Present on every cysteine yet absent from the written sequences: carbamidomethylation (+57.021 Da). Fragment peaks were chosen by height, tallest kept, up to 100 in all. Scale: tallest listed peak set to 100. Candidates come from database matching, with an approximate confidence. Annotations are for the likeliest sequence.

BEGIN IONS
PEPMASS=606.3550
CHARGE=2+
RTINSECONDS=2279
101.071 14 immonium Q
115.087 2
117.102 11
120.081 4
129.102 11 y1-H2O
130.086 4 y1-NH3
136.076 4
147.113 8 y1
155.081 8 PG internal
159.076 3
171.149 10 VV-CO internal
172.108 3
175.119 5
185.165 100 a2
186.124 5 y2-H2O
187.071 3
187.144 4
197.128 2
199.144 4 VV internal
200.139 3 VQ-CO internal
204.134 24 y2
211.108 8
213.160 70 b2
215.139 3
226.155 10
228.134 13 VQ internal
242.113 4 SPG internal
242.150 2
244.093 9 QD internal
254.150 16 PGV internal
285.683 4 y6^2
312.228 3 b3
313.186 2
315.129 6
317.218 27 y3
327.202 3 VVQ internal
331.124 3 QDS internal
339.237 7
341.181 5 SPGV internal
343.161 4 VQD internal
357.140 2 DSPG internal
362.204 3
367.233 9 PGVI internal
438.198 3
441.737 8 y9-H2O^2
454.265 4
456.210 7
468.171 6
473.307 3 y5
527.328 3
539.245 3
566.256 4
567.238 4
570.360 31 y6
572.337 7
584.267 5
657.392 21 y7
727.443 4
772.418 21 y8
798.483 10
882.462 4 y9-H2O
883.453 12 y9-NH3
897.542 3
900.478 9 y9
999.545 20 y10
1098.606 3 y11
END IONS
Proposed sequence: IVVQDSPGVIGK, confident
Modifications: none
Molecular formula: C54H94N14O17
Monoisotopic mass: 1210.6921 Da
Share of listed intensity explained: 77%
Cleavages seen: 10 of 11
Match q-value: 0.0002
Residues whose order the peaks leave open: G8-V9

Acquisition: The specimen is from Synechococcus elongatus PCC 7942 = FACHB-805. Conditions of this sample: strain: PCC 7942; material: isolated thylakoid membranes; genotype: wild type; medium: BG11; treatment: growth light (40 µmol photons m-2 s-1); time: 14 days. For digestion, trypsin was used. The data come from Q Exactive.